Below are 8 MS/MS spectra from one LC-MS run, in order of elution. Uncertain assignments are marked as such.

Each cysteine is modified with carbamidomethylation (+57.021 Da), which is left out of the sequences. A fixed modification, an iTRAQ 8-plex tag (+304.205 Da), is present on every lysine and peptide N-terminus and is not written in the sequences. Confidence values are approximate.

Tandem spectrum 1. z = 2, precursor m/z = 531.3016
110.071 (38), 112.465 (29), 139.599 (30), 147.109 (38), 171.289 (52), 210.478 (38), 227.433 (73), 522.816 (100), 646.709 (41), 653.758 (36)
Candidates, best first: none found

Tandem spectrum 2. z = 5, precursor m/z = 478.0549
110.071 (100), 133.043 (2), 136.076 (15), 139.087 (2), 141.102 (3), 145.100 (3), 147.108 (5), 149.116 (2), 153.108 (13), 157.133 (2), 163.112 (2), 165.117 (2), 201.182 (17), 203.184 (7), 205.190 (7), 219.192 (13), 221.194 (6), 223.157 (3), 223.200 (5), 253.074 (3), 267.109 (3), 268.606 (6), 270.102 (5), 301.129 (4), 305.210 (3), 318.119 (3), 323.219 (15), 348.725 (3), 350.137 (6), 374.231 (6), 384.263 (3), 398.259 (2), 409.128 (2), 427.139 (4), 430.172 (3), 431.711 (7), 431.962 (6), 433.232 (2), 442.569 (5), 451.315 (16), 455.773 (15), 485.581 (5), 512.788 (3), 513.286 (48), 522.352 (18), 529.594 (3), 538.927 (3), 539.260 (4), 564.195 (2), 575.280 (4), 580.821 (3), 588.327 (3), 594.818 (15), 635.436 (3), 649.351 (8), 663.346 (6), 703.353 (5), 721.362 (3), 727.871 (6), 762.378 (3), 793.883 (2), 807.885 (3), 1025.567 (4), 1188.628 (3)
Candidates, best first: unknown

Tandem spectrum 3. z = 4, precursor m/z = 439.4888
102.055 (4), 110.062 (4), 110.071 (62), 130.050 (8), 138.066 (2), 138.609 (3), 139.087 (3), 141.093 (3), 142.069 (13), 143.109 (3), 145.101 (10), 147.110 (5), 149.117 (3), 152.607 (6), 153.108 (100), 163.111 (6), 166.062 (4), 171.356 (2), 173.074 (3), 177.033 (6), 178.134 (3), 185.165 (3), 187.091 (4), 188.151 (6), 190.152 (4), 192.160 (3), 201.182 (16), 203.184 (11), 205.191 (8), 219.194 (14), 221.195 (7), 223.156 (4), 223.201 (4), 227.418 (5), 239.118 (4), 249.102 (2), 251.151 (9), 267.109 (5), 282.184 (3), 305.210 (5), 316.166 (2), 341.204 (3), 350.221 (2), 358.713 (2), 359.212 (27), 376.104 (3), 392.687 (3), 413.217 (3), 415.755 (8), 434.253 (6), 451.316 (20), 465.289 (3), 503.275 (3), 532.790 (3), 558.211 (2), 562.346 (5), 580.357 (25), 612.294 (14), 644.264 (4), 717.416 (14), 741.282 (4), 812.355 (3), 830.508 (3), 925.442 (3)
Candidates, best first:
- EQTMMLHEK 0.30
- EQTMMLEHK 0.15
- anything else 0.55
Identified fragments (top candidate):
102.055 4 imm(E)
110.062 4 ?
110.071 62 imm(H)
130.050 8 ?
138.066 2 ?
138.609 3 ?
139.087 3 ?
141.093 3 ?
142.069 13 ?
143.109 3 ?
145.101 10 ?
147.110 5 ?
149.117 3 ?
152.607 6 ?
153.108 100 ?
163.111 6 ?
166.062 4 ?
171.356 2 ?
173.074 3 ?
177.033 6 ?
178.134 3 ?
185.165 3 ?
187.091 4 ?
188.151 6 ?
190.152 4 ?
192.160 3 ?
201.182 16 ?
203.184 11 ?
205.191 8 ?
219.194 14 ?
221.195 7 ?
223.156 4 ?
223.201 4 ?
227.418 5 ?
239.118 4 ?
249.102 2 ?
251.151 9 ?
267.109 5 ?
282.184 3 ?
305.210 5 cleaved tag
316.166 2 ?
341.204 3 ?
350.221 2 ?
358.713 2 ?
359.212 27 y3^2+
376.104 3 ?
392.687 3 ?
413.217 3 ?
415.755 8 y4^2+
434.253 6 b1
451.316 20 y1
465.289 3 ?
503.275 3 ?
532.790 3 ?
558.211 2 ?
562.346 5 y2-18
580.357 25 y2
612.294 14 ?
644.264 4 ?
717.416 14 y3
741.282 4 ?
812.355 3 ?
830.508 3 ?
925.442 3 b5

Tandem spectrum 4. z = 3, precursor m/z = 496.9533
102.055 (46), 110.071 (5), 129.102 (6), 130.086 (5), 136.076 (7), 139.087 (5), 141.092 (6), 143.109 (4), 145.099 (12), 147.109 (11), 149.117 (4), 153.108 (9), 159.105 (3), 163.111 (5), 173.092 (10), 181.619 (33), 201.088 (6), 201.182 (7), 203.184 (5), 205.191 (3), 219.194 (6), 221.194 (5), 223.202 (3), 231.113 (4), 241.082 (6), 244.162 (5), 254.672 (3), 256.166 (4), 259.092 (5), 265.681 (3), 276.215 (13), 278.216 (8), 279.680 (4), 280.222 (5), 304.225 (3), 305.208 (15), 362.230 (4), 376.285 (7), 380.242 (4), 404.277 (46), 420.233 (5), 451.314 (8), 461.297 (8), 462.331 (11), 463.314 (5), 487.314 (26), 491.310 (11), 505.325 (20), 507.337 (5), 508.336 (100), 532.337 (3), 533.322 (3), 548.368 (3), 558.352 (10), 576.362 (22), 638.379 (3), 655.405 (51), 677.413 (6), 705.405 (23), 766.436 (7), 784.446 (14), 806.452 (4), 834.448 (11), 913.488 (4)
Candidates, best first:
- SLEAEFGK 0.45
- SLAEEFGK 0.30
- anything else 0.25
Identified fragments (top candidate):
102.055 46 imm(E)
110.071 5 ?
129.102 6 ?
130.086 5 ?
136.076 7 ?
139.087 5 ?
141.092 6 ?
143.109 4 ?
145.099 12 ?
147.109 11 ?
149.117 4 ?
153.108 9 ?
159.105 3 ?
163.111 5 ?
173.092 10 ?
181.619 33 ?
201.088 6 ?
201.182 7 ?
203.184 5 ?
205.191 3 ?
219.194 6 ?
221.194 5 ?
223.202 3 ?
231.113 4 ?
241.082 6 ?
244.162 5 ?
254.672 3 y2^2+
256.166 4 ?
259.092 5 ?
265.681 3 ?
276.215 13 ?
278.216 8 ?
279.680 4 ?
280.222 5 ?
304.225 3 ?
305.208 15 cleaved tag
362.230 4 ?
376.285 7 ?
380.242 4 ?
404.277 46 ?
420.233 5 ?
451.314 8 y1
461.297 8 ?
462.331 11 ?
463.314 5 ?
487.314 26 b2-18
491.310 11 y2-17
505.325 20 b2
507.337 5 ?
508.336 100 y2
532.337 3 ?
533.322 3 ?
548.368 3 ?
558.352 10 ?
576.362 22 ?
638.379 3 y3-17
655.405 51 y3
677.413 6 a4
705.405 23 b4
766.436 7 y4-18
784.446 14 y4
806.452 4 a5
834.448 11 b5
913.488 4 ?

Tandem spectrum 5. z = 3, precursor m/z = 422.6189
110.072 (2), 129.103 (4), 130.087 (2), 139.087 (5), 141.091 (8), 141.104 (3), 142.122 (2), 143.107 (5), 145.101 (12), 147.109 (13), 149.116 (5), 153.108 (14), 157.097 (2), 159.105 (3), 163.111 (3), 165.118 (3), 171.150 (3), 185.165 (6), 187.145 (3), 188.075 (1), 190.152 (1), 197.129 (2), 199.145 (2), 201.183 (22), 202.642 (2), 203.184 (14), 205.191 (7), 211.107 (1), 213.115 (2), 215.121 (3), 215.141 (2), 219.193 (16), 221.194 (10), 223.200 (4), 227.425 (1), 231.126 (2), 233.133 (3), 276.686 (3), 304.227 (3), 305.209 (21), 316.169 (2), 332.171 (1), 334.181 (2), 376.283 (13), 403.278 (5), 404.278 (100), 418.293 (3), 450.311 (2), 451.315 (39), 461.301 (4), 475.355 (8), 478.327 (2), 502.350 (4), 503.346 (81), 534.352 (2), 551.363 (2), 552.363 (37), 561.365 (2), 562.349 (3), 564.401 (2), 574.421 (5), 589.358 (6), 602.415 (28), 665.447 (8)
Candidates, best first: unassigned

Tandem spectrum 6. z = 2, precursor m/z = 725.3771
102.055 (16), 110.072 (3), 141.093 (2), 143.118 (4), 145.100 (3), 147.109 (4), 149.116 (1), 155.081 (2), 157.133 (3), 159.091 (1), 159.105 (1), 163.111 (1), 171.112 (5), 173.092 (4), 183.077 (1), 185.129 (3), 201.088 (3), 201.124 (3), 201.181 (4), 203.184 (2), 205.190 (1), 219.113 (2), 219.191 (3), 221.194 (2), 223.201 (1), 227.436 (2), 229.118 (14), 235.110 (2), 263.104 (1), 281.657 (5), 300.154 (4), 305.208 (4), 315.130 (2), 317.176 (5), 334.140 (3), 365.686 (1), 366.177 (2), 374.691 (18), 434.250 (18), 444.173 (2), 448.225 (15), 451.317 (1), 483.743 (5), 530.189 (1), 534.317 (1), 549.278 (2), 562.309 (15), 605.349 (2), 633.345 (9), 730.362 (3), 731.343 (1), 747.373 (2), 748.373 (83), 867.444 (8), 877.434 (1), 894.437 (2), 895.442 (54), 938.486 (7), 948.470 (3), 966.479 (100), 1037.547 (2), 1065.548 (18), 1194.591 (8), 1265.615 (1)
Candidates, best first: no confident match

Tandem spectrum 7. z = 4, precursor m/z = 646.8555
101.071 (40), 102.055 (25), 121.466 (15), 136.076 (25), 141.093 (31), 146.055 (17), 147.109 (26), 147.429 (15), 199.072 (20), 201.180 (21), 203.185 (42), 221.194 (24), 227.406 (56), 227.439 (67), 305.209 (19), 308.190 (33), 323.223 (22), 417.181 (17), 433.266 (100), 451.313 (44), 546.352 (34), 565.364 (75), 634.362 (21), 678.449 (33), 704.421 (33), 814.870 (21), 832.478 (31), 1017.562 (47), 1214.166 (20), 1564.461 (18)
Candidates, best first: no peptide assigned

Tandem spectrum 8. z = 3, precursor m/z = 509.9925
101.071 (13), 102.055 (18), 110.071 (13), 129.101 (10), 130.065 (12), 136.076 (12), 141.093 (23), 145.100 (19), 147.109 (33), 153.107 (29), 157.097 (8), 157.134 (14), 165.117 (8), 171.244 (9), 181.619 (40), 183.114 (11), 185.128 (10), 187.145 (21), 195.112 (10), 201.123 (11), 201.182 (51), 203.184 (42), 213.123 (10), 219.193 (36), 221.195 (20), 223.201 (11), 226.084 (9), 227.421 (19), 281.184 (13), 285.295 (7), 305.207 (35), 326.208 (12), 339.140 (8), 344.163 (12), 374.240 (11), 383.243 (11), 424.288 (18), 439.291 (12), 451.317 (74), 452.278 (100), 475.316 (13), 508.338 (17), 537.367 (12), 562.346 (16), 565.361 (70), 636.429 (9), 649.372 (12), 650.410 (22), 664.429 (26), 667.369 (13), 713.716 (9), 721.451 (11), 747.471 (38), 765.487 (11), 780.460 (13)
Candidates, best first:
- FLVTLAQK 0.85
- anything else 0.15
Theoretical neutral mass: 1526.9646 Da
Identified fragments:
101.071 13 imm(Q)
102.055 18 ?
110.071 13 ?
129.101 10 ?
130.065 12 ?
136.076 12 ?
141.093 23 ?
145.100 19 ?
147.109 33 ?
153.107 29 ?
157.097 8 ?
157.134 14 ?
165.117 8 ?
171.244 9 ?
181.619 40 ?
183.114 11 ?
185.128 10 ?
187.145 21 ?
195.112 10 ?
201.123 11 ?
201.182 51 ?
203.184 42 ?
213.123 10 ?
219.193 36 ?
221.195 20 ?
223.201 11 ?
226.084 9 ?
227.421 19 ?
281.184 13 ?
285.295 7 ?
305.207 35 ?
326.208 12 ?
339.140 8 ?
344.163 12 ?
374.240 11 ?
383.243 11 ?
424.288 18 a1
439.291 12 ?
451.317 74 y1
452.278 100 b1
475.316 13 ?
508.338 17 ?
537.367 12 a2
562.346 16 y2-17
565.361 70 b2
636.429 9 a3
649.372 12 ?
650.410 22 y3
664.429 26 b3
667.369 13 ?
713.716 9 ?
721.451 11 ?
747.471 38 b4-18
765.487 11 ?
780.460 13 ?

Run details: Organism of origin: Capra hircus. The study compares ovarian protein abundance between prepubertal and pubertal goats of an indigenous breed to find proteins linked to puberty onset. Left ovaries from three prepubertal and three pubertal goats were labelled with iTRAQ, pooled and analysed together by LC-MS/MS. Recorded for this sample: strain: Anhui white goat; material: ovary; itraq mix: prepubertal and pubertal ovaries. Digestion of the proteins employed trypsin. Measurements were performed with Q Exactive HF as the instrument.